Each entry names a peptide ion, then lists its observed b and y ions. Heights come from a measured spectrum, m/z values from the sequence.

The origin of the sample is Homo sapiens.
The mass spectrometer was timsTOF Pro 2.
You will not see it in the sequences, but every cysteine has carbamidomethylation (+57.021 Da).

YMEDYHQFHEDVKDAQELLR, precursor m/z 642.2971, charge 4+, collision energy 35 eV
<pre>
[288.203, 68] "y2"
[401.287, 85] "y3"
[486.777, 76] "y8++"
[530.330, 85] "y4"
[536.311, 46] "y9++"
[539.181, 62] "b4"
[593.825, 100] "y10++"
[658.346, 81] "y11++"
[658.388, 60] "y5"
[726.876, 49] "y12++"
[729.425, 55] "y6"
[748.283, 51] "b11++"
[800.410, 76] "y13++"
[844.452, 93] "y7"
[864.439, 83] "y14++"
[932.969, 52] "y15++"
[967.361, 40] "b7"
[972.547, 97] "y8"
[1072.014, 86] "y17++"
</pre>

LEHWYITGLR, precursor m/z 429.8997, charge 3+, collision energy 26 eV
<pre>
[288.203, 72] "y2"
[345.224, 80] "y3"
[380.193, 75] "b3"
[446.272, 50] "y4"
[523.283, 100] "y8++"
[559.356, 59] "y5"
[566.272, 92] "b4"
[587.804, 51] "y9++"
[722.420, 68] "y6"
[729.336, 73] "b5"
[842.420, 23] "b6"
[908.499, 32] "y7"
</pre>

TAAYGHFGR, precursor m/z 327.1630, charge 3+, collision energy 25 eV
<pre>
[232.140, 26] "y2"
[258.638, 29] "y4++"
[287.148, 56] "y5++"
[368.680, 41] "y6++"
[379.209, 82] "y3"
[439.717, 21] "y8++"
[516.268, 51] "y4"
[573.289, 57] "y5"
[736.353, 100] "y6"
[807.390, 28] "y7"
</pre>

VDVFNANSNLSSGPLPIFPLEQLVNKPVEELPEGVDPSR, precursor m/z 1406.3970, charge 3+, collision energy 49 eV
<pre>
[359.204, 46] "y3"
[646.320, 44] "b6"
[856.416, 81] "y8"
[1161.553, 100] "b11"
[1303.197, 57] "y23++"
[1485.303, 72] "y27++"
[1515.744, 49] "b15"
[1681.388, 46] "b31++"
</pre>